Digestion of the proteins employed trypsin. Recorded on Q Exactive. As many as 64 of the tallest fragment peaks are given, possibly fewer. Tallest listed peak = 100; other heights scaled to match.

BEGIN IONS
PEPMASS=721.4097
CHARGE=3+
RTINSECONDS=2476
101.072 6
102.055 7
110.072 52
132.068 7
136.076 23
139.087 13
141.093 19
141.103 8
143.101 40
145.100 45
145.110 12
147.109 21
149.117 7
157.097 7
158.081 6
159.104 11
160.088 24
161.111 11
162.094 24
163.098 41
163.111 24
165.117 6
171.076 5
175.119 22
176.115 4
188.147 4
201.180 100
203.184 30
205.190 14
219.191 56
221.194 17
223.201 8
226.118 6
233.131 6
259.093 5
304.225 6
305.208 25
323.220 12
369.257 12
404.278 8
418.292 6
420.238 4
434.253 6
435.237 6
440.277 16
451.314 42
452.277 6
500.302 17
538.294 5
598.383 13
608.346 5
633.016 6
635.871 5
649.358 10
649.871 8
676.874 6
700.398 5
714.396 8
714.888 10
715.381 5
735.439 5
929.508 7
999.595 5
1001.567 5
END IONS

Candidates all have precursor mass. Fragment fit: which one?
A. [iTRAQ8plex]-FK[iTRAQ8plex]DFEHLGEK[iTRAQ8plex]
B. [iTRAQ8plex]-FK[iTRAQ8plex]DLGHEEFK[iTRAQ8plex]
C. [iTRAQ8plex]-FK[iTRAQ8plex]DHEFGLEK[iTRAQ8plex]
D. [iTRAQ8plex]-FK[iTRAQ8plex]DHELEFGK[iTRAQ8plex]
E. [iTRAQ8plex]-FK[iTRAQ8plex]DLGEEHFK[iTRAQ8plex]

The answer is [iTRAQ8plex]-FK[iTRAQ8plex]DLGEEHFK[iTRAQ8plex], option E. Matched b and y ions stand at 4 for A, 5 for B, 4 for C, 4 for D and 8 for E.

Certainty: fairly high, 90%
Peak labels:
ion	m/z
Imm-E	102.055
Imm-H	110.072
whole tag	305.208
y1	451.314
b1	452.277
b3^2	500.302
y2	598.383
b6^2	649.871
b7^2	714.396
y3	735.439
b3	999.595